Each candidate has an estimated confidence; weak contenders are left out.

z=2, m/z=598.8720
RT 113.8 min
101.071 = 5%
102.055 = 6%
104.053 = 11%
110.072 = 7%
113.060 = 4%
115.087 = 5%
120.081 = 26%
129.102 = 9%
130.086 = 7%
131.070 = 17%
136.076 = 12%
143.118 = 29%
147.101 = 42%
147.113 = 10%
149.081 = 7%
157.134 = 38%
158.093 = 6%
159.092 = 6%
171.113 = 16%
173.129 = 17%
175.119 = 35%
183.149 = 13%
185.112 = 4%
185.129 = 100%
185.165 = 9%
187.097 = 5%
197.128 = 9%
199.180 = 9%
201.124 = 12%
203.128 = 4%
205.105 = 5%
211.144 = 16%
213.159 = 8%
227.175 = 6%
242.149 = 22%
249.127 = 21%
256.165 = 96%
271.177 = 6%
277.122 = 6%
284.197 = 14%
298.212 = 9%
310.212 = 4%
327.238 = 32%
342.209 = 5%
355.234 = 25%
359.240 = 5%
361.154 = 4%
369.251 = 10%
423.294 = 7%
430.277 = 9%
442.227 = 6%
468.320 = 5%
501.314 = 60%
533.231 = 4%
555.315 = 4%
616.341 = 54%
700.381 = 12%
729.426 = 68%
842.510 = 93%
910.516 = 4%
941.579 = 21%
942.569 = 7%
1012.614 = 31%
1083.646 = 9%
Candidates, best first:
1. LAAVLLDAAALR: 0.99
PTMs: none; Molecular formula: C54H97N15O15; Theoretical neutral mass: 1195.7289 Da; Backbone bonds with an ion: 10 of 11; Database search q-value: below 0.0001; Measured neutral mass: 1195.729 Da; Order not fixed by the main ion series: A10-L11
Ions assigned:
143.118: internal AV-CO
157.134: a2
158.093: y1-NH3
171.113: internal AV
175.119: y1
185.129: b2
185.165: internal VL-CO
199.180: internal LL-CO
213.159: internal VL
227.175: internal LL
242.149: internal AAV
256.165: b3
271.177: y2-NH3
284.197: internal AVL
327.238: a4
355.234: b4
359.240: y3
430.277: y4
468.320: b5
501.314: y5
616.341: y6
729.426: y7
842.510: y8
941.579: y9
1012.614: y10
1083.646: y11

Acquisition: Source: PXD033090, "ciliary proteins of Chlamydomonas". Material from Chlamydomonas reinhardtii was analysed. Sample details: strain: 21gr (CC-1690, mt+); genotype: wild type; material: cilia. The peptides result from digestion with trypsin. Setup: Q Exactive HF, HCD.